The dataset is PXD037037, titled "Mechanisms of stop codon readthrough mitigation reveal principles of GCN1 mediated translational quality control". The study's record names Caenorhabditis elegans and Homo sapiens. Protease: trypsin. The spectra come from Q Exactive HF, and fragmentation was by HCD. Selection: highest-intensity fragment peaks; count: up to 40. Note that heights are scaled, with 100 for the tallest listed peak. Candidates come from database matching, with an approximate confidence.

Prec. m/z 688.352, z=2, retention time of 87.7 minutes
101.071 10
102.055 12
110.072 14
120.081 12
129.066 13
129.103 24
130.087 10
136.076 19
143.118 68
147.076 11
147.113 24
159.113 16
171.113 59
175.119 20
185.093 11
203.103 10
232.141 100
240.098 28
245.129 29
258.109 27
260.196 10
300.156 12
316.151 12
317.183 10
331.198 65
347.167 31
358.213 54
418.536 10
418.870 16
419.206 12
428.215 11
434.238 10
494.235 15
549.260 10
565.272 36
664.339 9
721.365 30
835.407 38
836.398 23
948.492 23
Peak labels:
101.07	Q immonium
102.06	E immonium
120.08	F immonium
143.12	a2+
171.11	b2+
175.12	y1+
232.14	y2+
240.10	internal EQ-H2O
258.11	internal EQ
300.16	b3+
347.17	y3+
428.22	b4+
494.24	y4+
565.27	y5+
664.34	y6+
721.37	y7+
835.41	y8+
948.49	y9+
Proposed sequence: AVEQLNGVAFN(+0.98)GR
Match probability: 99%
Other possibilities: none close
Calculated mass: 1374.6892 Da; Share of listed intensity explained: 57%; Backbone bonds with an ion: 11 of 12; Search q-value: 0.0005; Precursor neutral mass: 1374.689 Da; Stretches of unproven order: A1-V2